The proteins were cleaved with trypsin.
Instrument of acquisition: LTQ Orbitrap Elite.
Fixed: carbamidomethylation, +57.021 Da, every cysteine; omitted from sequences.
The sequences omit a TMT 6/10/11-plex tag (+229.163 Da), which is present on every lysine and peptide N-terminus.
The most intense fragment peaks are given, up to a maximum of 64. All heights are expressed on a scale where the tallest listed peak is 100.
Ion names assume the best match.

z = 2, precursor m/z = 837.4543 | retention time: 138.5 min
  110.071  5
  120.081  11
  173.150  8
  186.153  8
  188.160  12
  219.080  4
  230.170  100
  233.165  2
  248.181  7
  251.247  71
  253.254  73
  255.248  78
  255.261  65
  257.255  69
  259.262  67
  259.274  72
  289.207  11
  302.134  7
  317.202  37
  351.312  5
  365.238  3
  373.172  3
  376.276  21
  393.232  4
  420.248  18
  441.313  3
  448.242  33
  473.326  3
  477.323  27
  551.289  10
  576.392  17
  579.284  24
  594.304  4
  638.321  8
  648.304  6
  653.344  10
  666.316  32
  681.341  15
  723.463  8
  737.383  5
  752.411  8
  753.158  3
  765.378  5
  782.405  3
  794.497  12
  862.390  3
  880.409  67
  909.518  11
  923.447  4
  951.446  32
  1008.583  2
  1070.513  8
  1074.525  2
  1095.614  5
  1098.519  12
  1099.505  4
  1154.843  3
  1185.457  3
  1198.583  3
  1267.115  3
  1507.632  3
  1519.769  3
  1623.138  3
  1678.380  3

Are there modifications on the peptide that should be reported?
No modifications to list.

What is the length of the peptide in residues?
Length: 11 residues.

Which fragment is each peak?
376.276 is y1 +K; 477.323 is y2 +T; 576.392 is y3 +V; 723.463 is y4 +F; 794.497 is y5 +A; 909.518 is y6 +D; 1008.583 is y7 +V; 1095.614 is y8 +S; 317.202 is b1 +S; 448.242 is b2 +M; 579.284 is b3 +M; 666.316 is b4 +S; 765.378 is b5 +V; 880.409 is b6 +D; 951.446 is b7 +A; 1098.519 is b8 +F; 648.304 is b4-H2O; 862.390 is b6-H2O; 289.207 is a1; 420.248 is a2; 551.289 is a3; 638.321 is a4; 737.383 is a5; 923.447 is a7; 302.134 is SVD internal; 373.172 is SVDA internal; 120.081 is imm(F); 230.170 is whole tag

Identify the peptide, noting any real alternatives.
SMMSVDAFVTK (firm, 99%)

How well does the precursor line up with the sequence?
The calculated m/z comes out at 837.4540, for an error of +0.4 ppm.